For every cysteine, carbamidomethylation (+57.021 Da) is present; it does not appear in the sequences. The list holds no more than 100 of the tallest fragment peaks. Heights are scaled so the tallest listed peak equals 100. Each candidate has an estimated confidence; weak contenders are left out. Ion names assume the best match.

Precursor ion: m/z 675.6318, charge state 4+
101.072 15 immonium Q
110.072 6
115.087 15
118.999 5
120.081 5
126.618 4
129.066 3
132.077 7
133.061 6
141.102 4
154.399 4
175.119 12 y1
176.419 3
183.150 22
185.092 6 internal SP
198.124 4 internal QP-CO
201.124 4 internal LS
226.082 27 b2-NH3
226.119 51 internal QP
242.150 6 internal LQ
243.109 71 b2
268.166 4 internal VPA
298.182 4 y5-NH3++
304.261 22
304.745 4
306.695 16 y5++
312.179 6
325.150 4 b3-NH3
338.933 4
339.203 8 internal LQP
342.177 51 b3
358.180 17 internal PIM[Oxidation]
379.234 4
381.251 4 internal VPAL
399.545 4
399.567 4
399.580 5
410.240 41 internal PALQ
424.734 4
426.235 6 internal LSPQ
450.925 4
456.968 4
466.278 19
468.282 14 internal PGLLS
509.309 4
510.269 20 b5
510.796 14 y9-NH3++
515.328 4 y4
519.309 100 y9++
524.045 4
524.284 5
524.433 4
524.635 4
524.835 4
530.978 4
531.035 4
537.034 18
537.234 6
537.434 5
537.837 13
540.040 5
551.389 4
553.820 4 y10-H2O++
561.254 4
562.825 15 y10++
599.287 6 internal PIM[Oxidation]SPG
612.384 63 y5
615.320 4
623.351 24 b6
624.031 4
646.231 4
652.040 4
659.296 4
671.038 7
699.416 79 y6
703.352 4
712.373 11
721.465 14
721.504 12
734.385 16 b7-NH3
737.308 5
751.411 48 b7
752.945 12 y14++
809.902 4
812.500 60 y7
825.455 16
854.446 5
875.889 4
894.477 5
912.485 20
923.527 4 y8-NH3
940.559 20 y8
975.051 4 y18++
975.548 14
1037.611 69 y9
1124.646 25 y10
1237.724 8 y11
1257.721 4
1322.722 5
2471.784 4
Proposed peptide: NQVPALQPIM[Oxidation]SPGLLSPQLSPQLVR, near certain
PTMs: oxidation on M10
Elemental formula: C120H203N33O35S
Calculated mass: 2698.4840 Da
Intensity explained: 70%
Bonds covered: 15 of 24
Species: Homo sapiens
Observed mass: 2698.498 Da

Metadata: Biological source: Homo sapiens. The protease here was trypsin. Fragmented using HCD.